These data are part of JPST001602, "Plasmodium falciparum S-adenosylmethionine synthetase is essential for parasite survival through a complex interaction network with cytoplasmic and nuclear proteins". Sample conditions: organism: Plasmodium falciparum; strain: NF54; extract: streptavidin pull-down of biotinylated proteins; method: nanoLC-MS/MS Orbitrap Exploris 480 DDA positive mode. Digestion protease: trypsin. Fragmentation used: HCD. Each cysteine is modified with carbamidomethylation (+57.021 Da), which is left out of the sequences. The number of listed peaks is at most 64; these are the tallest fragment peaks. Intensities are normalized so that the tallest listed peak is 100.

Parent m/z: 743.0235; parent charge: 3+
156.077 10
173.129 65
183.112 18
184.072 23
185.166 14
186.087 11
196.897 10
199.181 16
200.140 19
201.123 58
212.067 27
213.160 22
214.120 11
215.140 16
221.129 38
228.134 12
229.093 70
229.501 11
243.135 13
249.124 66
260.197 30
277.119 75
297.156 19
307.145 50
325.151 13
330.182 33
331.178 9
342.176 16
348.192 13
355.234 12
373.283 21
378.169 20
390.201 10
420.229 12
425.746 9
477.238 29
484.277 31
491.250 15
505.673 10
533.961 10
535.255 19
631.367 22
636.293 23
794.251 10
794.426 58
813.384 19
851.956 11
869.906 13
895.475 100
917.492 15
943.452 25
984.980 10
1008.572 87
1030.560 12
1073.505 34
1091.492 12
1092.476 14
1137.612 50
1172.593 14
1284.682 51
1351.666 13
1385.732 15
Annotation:
307.145: y2+ +CK
420.229: y3+ +I
535.255: y4+ +D
1073.505: y8+
869.906: y14++
943.452: y15++ +F
229.093: b2+ +NN
342.176: b3+ +I
212.067: b2-NH3+
325.151: b3-NH3+
Candidate: NNIFISDHNVYDFLDICK, 0.90
PTMs: only the fixed ones
Intensity explained: 18%
Likely also present: VTFELTYEELLK/2 at m/z 742.90, with b2+ 201.123, y2+ 260.197, b3+ 348.192, y3+ 373.283, b4+ 477.238, y5+ 631.367, y6+ 794.426, y7+ 895.475, y9+ 1137.612, y10+ 1284.682, y11+ 1385.732